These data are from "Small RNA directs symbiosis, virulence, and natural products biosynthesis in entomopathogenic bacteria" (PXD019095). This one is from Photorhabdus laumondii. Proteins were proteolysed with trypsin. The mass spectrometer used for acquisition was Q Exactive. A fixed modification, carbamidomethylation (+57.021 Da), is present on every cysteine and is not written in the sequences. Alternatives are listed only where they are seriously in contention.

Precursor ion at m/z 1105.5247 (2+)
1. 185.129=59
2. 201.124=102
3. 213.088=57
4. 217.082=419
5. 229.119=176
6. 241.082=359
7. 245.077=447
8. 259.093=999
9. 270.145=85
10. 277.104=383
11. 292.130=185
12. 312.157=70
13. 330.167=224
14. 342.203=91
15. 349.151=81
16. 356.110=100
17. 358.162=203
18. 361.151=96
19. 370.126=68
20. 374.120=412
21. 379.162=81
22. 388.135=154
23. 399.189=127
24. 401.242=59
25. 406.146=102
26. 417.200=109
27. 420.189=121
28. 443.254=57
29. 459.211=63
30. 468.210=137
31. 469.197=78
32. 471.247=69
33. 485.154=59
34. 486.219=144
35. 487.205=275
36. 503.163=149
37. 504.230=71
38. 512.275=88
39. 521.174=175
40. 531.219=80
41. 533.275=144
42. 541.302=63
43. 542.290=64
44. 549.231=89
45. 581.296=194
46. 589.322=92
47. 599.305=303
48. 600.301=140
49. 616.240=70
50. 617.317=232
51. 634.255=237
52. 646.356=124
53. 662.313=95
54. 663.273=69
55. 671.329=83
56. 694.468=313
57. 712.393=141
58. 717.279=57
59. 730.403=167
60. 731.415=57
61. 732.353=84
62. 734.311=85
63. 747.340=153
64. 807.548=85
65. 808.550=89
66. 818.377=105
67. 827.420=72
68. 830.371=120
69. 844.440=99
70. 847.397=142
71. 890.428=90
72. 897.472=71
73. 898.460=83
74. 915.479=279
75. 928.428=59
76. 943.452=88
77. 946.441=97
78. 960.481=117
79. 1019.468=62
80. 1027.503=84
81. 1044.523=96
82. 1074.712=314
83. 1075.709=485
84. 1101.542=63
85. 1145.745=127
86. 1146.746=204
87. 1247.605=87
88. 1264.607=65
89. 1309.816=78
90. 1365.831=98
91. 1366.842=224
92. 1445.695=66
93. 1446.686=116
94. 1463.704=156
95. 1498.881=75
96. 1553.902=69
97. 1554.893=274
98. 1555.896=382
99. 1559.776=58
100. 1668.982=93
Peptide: SELSSLLNAEGYQALLDEEE, probability 0.99
Modifications: none | Explained intensity: 58% | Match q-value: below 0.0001 | Protein: Glycine cleavage system H protein (gcvH, Q7N198) | Location: 111-130
Peak annotations:
277.104	y2
406.146	y3
521.174	y4
634.255	y5
747.340	y6
818.377	y7
946.441	y8
217.082	b2
330.167	b3
417.200	b4
504.230	b5
617.317	b6
730.403	b7
844.440	b8
915.479	b9
1044.523	b10
1101.542	b11
1264.607	b12
1463.704	b14
259.093	y2-H2O
388.135	y3-H2O
503.163	y4-H2O
616.240	y5-H2O
928.428	y8-H2O
312.157	b3-H2O
399.189	b4-H2O
486.219	b5-H2O
599.305	b6-H2O
712.393	b7-H2O
827.420	b8-NH3
897.472	b9-H2O
898.460	b9-NH3
1027.503	b10-NH3
1445.695	b14-H2O
1446.686	b14-NH3
1559.776	b15-NH3
589.322	a6
185.129	internal-AL
201.124	internal-LS
229.119	internal-LD
245.077	internal-DE
342.203	internal-LLD
349.151	internal-GYQ
356.110	internal-DEE-H2O
358.162	internal-LDE
374.120	internal-DEE
401.242	internal-LSSL
420.189	internal-GYQA
471.247	internal-LLDE
487.205	internal-LDEE
600.301	b6-H2O+i
731.415	b7+i
Likely interfering peptide: YQSYIGMGYAPAVLPPVILR (2+, m/z 1104.60): b2 292.130, b3 379.162, y6 694.468, y7 807.548, y10 1074.712, y11 1145.745, y13 1365.831, y15 1553.902